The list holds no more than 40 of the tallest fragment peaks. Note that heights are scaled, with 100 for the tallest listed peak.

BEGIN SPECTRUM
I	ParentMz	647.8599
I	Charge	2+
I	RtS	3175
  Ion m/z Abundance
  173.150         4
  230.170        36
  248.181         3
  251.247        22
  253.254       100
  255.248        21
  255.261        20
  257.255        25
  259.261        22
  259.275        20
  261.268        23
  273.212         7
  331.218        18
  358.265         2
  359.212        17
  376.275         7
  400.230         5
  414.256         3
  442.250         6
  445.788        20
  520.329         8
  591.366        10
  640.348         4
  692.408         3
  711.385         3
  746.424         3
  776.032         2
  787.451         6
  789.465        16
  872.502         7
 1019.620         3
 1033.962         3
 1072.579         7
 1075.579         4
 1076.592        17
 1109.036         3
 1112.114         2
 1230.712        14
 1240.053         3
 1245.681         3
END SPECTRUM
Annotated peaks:
376.275: y1 +K[TMT6plex]
520.329: y3 +GS
591.366: y4 +A
692.408: y5 +T
789.465: y6 +P
359.212: b1 +[TMT6plex]-E
358.265: y1-H2O
872.502: y7-CH4SO
442.250: b2-CH4SO
640.348: b4-CH4SO
711.385: b5-CH4SO
331.218: a1
230.170: whole tag
Ranking: {"[TMT6plex]-EM[Oxidation]PTAGSK[TMT6plex]": "99%"}
Modifications: a TMT 6/10/11-plex tag on the N-terminus, oxidation on M2 and a TMT 6/10/11-plex tag on K8 | Mass error: +3.7 ppm | Share of listed intensity explained: 27% | Bond coverage: 6 of 7 | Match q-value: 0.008 | Observed mass: 1293.705 Da | Residues whose order the peaks leave open: G6-S7

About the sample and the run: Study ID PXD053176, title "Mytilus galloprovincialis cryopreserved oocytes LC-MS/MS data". Species sampled: Mytilus galloprovincialis. The sample: material: oocytes; multiplexed conditions: seawater control, DMSO 1.5 M, ethylene glycol 1.5 M, each cryoprotectant with flash freezing or monitored slow freezing; fraction: 4. Proteolytic enzyme: trypsin. The peptides were measured on LTQ Orbitrap Elite.